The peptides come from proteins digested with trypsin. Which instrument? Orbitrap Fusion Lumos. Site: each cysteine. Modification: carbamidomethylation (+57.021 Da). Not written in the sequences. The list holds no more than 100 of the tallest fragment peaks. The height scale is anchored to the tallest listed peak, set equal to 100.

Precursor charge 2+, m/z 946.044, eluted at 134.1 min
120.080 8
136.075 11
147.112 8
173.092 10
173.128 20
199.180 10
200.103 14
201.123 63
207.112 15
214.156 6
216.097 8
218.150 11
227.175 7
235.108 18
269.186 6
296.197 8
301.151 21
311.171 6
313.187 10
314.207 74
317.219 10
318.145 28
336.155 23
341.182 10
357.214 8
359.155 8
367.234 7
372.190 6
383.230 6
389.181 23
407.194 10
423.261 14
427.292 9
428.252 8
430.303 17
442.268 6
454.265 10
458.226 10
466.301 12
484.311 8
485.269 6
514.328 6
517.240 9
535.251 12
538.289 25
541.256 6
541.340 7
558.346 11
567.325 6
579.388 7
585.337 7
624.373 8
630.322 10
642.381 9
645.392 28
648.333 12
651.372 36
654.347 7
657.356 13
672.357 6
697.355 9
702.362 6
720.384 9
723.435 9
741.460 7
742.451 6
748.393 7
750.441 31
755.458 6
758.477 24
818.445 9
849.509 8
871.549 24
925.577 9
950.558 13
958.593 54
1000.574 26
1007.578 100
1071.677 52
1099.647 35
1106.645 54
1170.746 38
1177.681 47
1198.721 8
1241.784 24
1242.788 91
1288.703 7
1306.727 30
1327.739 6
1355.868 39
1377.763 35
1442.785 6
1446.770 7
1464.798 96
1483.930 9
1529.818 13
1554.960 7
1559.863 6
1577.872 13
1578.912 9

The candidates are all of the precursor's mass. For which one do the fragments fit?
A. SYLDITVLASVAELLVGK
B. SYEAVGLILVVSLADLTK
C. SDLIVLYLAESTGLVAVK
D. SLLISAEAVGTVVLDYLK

SLLISAEAVGTVVLDYLK, choice D.

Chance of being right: 99%
Interpreted peaks: 147.112 -> y1 | 423.261 -> y3 | 538.289 -> y4 | 651.372 -> y5 | 750.441 -> y6 | 849.509 -> y7 | 950.558 -> y8 | 1007.578 -> y9 | 1106.645 -> y10 | 1177.681 -> y11 | 1306.727 -> y12 | 1377.763 -> y13 | 1464.798 -> y14 | 1577.872 -> y15 | 201.123 -> b2 | 314.207 -> b3 | 427.292 -> b4 | 514.328 -> b5 | 1288.703 -> y12-H2O | 1446.770 -> y14-H2O | 1559.863 -> y15-H2O | 296.197 -> b3-H2O | 173.128 -> a2 | 199.180 -> LL-CO internal | 227.175 -> LL internal | 357.214 -> VGTV internal | 359.155 -> SAEA internal | 136.075 -> immonium Y
Likely interfering peptide: AYTAQIAVLSILSQIVAK (2+), giving 218.150 -> y2 | 235.108 -> b2 | 317.219 -> y3 | 336.155 -> b3 | 407.194 -> b4 | 430.303 -> y4 | 535.251 -> b5 | 645.392 -> y6 | 648.333 -> b6 | 758.477 -> y7 | 818.445 -> b8 | 958.593 -> y9 | 1071.677 -> y10 | 1170.746 -> y11 | 1241.784 -> y12